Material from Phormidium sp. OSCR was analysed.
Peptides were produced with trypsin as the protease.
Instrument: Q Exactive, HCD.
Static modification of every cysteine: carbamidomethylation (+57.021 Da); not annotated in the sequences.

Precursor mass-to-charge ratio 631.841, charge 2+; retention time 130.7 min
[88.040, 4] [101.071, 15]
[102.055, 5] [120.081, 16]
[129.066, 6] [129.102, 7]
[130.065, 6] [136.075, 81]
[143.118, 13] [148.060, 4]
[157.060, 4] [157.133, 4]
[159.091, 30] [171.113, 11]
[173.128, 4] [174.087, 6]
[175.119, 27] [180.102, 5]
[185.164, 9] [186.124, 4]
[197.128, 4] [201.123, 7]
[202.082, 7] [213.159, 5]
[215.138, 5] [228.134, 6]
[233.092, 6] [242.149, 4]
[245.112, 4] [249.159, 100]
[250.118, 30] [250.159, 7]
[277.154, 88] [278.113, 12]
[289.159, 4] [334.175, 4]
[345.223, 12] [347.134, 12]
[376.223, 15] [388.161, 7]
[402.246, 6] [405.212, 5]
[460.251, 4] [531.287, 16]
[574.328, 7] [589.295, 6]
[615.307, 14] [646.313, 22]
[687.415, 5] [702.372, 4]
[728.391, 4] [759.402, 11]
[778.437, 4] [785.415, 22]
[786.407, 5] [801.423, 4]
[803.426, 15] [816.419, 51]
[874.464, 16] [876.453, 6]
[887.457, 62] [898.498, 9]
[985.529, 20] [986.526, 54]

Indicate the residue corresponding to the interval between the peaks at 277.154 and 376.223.
Gap of 99.069 observed, consistent with residue mass 99.068 for valine (V).

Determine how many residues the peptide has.
11 residues.

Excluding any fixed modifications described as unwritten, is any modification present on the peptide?
Nope.

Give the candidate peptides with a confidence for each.
YLVAGIDEINR
Match confidence: 99%

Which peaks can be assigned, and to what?
175.12: y1, 289.16: y2, 402.25: y3, 531.29: y4, 646.31: y5, 759.40: y6, 816.42: y7, 887.46: y8, 986.53: y9, 277.15: b2, 376.22: b3, 249.16: a2, 101.07: int. AG-CO, 129.07: int. AG, 143.12: int. VA-CO, 171.11: int. VA, 185.16: int. LV-CO, 213.16: int. LV, 228.13: int. IN, 242.15: int. AGI, 88.04: Imm-D, 102.06: Imm-E, 136.08: Imm-Y

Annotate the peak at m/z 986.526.
Ion: y9. m/z: 986.526. Corresponds to the last 9 residues (VAGIDEINR), charge 1+.